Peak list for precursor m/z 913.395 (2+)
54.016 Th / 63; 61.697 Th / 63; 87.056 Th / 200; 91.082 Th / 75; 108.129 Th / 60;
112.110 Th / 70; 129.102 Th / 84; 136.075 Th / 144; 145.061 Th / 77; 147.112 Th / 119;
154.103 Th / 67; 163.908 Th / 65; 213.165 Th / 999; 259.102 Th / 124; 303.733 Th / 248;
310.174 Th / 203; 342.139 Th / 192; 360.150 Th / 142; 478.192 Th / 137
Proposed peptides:
- SGNTYNESSEGSGFVYK | 90%
Modified residues: none
Theoretical neutral mass: 1824.7802 Da
Neutral mass: 1824.775 Da
Order not fixed by the main ion series: S1-G2, Y5-V15
Ions assigned: 87.056 [Imm-N], 129.102 [y1-H2O], 136.075 [Imm-Y], 145.061 [b2], 147.112 [y1], 259.102 [b3], 310.174 [y2], 342.139 [b4-H2O], 360.150 [b4]

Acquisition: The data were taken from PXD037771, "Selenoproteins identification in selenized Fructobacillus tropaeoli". Sample species: Fructobacillus tropaeoli. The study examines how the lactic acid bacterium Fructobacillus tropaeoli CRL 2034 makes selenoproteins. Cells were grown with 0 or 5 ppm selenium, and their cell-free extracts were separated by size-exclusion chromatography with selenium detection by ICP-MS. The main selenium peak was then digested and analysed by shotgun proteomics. Enzyme used for proteolysis: trypsin. Peptides were fragmented with HCD and the spectra were recorded on Q Exactive HF.